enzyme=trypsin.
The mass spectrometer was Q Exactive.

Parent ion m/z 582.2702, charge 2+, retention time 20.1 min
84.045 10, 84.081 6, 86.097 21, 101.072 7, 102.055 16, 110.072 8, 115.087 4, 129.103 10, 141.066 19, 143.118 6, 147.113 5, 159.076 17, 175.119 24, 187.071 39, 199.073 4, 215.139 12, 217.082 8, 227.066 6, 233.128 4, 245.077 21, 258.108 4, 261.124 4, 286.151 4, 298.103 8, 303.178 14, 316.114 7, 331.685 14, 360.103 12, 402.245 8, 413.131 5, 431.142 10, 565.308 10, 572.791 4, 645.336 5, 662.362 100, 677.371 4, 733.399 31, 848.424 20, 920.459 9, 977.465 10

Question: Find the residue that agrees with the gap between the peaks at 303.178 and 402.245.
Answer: Here the gap is 99.067, a match for valine (V) with its residue mass of 99.068.

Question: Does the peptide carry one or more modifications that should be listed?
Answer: None to report.

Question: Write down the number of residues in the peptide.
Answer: Residues: 10.

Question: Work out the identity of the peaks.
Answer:
mz,ion
662.362,y5
187.071,b2
733.399,y6
175.119,y1
245.077,int(DE)
848.424,y7
159.076,a2
102.055,immonium E
331.685,y5++
303.178,y2
360.103,int(DED)
977.465,y8
84.045,immonium E-H2O
565.308,y4
431.142,b4
298.103,b3-H2O
402.245,y3
217.082,int(DE-CO)
101.072,immonium Q
316.114,b3
227.066,int(DE-H2O)
413.131,b4-H2O
645.336,y5-NH3
261.124,int(PY)
286.151,y2-NH3
233.128,int(PY-CO)

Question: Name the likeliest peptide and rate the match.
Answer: ADEDAPYVQR
Estimated confidence: near certain, 99%